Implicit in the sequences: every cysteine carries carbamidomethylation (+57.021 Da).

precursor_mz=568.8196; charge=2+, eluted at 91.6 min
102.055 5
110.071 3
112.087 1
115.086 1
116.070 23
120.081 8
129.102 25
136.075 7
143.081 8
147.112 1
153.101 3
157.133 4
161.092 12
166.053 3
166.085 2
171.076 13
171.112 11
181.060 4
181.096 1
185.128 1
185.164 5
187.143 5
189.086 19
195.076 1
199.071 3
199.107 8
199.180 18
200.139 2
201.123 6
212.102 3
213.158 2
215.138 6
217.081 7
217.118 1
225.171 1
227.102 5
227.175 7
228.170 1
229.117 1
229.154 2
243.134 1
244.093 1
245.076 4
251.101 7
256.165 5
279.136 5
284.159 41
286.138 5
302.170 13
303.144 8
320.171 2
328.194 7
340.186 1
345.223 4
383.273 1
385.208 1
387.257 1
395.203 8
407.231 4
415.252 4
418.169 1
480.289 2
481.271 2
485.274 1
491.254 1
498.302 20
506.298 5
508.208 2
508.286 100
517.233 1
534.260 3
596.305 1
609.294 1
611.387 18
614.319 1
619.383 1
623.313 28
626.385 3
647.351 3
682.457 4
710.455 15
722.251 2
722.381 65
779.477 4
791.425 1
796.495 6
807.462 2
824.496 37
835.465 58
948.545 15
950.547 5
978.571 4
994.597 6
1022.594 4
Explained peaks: 345.223 is y3 | 508.286 is y4 | 623.313 is y5 | 722.381 is y6 | 835.465 is y7 | 948.545 is y8 | 189.086 is b2 | 302.170 is b3 | 415.252 is b4 | 171.112 is y2-H2O | 328.194 is y3-NH3 | 171.076 is b2-H2O | 284.159 is b3-H2O | 161.092 is a2 | 387.257 is a4 | 185.164 is int. IV-CO | 187.143 is int. TI-CO | 199.180 is int. II-CO | 213.158 is int. IV | 215.138 is int. TI | 227.175 is int. II | 320.171 is int. YR | 112.087 is R-NH3 immonium | 136.075 is Y immonium
Rank 1: STIIVDYRGL
Match confidence: firm, 99%
Lower-ranked matches: none
Formula: C51H85N13O16
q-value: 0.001
Protein's organism: Bacillus subtilis
Measured neutral mass: 1135.625 Da
Termini: one end was not made by the enzyme

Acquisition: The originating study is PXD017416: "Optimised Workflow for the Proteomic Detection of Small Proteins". Organism(s): Bacillus subtilis subsp. subtilis str. 168. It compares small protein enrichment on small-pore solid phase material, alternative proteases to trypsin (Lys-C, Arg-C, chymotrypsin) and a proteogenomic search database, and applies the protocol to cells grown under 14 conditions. Proteins were proteolysed with trypsin. Frag. method: HCD.